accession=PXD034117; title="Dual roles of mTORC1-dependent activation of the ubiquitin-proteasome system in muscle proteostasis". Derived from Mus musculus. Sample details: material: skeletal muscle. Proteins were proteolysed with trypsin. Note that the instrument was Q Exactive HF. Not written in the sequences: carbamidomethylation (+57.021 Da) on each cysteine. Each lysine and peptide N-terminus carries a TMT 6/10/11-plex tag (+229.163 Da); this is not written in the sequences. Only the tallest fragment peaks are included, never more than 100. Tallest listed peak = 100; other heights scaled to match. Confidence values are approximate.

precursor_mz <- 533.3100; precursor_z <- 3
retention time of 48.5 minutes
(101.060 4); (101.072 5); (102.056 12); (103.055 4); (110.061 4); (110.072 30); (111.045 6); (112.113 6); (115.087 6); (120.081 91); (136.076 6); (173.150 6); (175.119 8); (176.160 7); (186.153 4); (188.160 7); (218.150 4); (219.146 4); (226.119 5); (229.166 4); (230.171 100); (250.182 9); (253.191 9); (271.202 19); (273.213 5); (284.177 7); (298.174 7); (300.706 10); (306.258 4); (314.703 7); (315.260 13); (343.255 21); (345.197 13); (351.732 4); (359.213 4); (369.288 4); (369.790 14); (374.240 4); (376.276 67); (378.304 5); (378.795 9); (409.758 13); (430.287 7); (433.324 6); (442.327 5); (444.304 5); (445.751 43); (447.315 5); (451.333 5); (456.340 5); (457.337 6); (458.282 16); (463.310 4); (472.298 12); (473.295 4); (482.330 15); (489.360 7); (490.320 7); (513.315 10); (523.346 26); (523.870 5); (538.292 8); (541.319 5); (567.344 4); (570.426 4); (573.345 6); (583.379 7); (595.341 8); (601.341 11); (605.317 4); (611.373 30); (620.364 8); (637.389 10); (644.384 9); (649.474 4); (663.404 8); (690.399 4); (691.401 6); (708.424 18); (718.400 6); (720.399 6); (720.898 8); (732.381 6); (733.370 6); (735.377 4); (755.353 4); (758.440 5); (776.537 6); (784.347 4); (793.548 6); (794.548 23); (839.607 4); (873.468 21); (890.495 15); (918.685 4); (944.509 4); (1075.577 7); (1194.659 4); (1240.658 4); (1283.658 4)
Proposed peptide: IREFDANFK
Certainty: 0.99
Modified residues: only the fixed ones
Calculated monoisotopic mass: 1596.9030 Da
Precursor mass error: +3.2 ppm
Matched intensity: 50%
Cleavages seen: 7 of 8
Protein match: Large ribosomal subunit protein mL45 (Mrpl45, Q9D0Q7)
Location: 125-133
Peaks accounted for: 376.276 (y1), 523.346 (y2), 637.389 (y3), 708.424 (y4), 343.255 (b1), 250.182 (b2++), 314.703 (b3++), 890.495 (b5), 445.751 (b5++), 1075.577 (b7), 538.292 (b7++), 620.364 (y3-NH3), 691.401 (y4-NH3), 482.330 (b2-NH3), 611.373 (b3-NH3), 758.440 (b4-NH3), 873.468 (b5-NH3), 944.509 (b6-NH3), 315.260 (a1), 102.056 (imm. E), 120.081 (imm. F), 230.171 (intact tag)